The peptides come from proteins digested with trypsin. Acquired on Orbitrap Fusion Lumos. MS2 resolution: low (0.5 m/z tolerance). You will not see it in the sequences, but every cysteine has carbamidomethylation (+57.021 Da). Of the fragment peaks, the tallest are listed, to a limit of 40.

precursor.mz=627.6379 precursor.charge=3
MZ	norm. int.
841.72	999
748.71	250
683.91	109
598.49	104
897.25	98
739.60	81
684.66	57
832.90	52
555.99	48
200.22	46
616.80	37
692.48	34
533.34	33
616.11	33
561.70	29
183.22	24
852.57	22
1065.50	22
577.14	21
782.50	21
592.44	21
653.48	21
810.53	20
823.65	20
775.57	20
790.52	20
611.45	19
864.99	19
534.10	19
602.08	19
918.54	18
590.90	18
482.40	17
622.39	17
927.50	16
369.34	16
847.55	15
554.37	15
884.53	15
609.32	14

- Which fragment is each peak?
  739.60,y6
810.53,y7
1065.50,y9
533.34,y9^2+
683.91,y12^2+
748.71,y13^2+
841.72,y14^2+
561.70,y14^3+
200.22,b2
183.22,b2-17

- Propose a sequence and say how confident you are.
  AQWEDADRVAQEIHGR
Chance of being right: 99%
Other candidates: -

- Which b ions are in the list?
  b2.

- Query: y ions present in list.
  y6, y7, y9, y12, y13 and y14.

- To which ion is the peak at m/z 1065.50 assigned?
  At m/z 1065.50 the ion is y9, which denotes the last 9 residues (RVAQEIHGR), charge 1+.

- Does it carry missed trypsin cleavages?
  After R8; 1 in total.